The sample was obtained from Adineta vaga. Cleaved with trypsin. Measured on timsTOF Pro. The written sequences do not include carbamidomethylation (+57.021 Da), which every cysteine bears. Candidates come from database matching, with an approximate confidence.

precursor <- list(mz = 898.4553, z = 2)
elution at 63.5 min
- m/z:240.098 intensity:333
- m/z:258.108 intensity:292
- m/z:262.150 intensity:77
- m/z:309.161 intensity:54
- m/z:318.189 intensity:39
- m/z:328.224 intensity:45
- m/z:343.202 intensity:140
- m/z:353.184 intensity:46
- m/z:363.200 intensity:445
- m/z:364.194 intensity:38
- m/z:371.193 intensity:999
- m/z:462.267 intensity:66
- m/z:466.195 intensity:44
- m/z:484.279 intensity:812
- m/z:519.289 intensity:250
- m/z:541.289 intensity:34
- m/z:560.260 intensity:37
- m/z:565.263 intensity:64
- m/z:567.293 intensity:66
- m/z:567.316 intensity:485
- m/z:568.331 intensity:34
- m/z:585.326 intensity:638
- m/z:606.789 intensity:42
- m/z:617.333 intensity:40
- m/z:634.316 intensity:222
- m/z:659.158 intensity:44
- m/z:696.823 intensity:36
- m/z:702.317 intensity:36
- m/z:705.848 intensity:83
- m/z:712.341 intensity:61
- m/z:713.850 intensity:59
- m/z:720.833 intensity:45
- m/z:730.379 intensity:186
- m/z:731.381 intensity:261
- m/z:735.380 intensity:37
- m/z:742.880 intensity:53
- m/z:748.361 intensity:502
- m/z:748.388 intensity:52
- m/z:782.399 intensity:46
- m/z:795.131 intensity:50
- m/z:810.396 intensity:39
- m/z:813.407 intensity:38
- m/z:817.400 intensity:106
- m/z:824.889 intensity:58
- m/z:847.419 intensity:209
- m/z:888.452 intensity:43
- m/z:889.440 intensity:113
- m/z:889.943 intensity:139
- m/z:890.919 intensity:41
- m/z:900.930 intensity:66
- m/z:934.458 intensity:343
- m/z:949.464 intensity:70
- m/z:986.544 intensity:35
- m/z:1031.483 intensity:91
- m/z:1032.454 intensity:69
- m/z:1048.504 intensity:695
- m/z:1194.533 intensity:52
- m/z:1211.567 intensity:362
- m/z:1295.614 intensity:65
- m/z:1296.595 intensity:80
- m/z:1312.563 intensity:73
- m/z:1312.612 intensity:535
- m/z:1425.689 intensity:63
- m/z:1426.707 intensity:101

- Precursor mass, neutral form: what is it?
  Using (m/z − 1.00728) × 2, the mass is 1794.896 Da.

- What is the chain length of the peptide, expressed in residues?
  Residue count: 16.

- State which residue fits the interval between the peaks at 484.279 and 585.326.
  The match is threonine (T): gap 101.047, residue mass 101.048.

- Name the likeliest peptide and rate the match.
  * (+42.01)-SQLITYNSVNDGVTSR (confidence 90%)

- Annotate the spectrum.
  {"b2-H2O": 240.098, "b2": 258.108, "y2": 262.150, "int LIT": 328.224, "a3": 343.202, "b3-H2O": 353.184, "y3": 363.200, "b3": 371.193, "y4": 462.267, "int TYNS": 466.195, "b4": 484.279, "y5": 519.289, "b5-H2O": 567.316, "b5": 585.326, "y6": 634.316, "b6-H2O": 730.379, "y7": 748.361, "b6": 748.388, "y8": 847.419, "p-H2O(2+)": 889.440, "p-H2O(2+) isotope": 889.943, "y9": 934.458, "b8": 949.464, "y10-NH3": 1031.483, "y10": 1048.504, "y11-NH3": 1194.533, "y11": 1211.567, "y12": 1312.612, "y13": 1425.689}

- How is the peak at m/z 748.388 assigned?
  m/z 748.388: b6, the first 6 residues (SQLITY), charge 1+.